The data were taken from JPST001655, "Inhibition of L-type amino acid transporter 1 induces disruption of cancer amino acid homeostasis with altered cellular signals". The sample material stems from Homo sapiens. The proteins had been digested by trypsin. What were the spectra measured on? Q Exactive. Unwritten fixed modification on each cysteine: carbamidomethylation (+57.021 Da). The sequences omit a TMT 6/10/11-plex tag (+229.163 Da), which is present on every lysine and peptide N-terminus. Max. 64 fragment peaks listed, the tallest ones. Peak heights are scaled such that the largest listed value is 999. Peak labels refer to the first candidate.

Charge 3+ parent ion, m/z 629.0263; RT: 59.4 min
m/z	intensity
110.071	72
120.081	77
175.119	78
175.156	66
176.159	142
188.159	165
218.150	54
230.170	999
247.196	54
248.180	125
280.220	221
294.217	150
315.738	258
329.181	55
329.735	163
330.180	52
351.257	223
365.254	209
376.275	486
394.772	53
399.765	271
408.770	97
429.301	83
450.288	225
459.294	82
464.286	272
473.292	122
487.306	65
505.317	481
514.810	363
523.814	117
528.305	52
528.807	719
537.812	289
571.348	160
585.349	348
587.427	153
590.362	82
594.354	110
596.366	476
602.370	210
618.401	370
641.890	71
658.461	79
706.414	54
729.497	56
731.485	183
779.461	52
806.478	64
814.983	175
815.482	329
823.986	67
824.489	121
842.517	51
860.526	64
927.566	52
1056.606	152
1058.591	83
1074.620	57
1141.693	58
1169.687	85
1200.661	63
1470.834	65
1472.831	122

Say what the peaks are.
[(376.275, "y1 +K"), (505.317, "y2 +E"), (618.401, "y3 +L"), (731.485, "y4 +L"), (860.526, "y5 +E"), (587.427, "b1 +K"), (294.217, "b1++"), (658.461, "b2 +A"), (329.735, "b2++"), (729.497, "b3 +A"), (365.254, "b3++"), (487.306, "y2-H2O"), (842.517, "y5-H2O"), (1058.591, "y7-H3PO4"), (1200.661, "y9-H3PO4"), (399.765, "b4-H3PO4++"), (927.566, "b5-H3PO4"), (464.286, "b5-H3PO4++"), (1056.606, "b6-H3PO4"), (528.807, "b6-H3PO4++"), (1169.687, "b7-H3PO4"), (585.349, "b7-H3PO4++"), (641.890, "b8-H3PO4++"), (706.414, "b9-H3PO4++"), (596.366, "p-H3PO4+++"), (230.170, "cleaved tag")]

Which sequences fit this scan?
{"KAAS[Phospho]EELLEK": 0.99}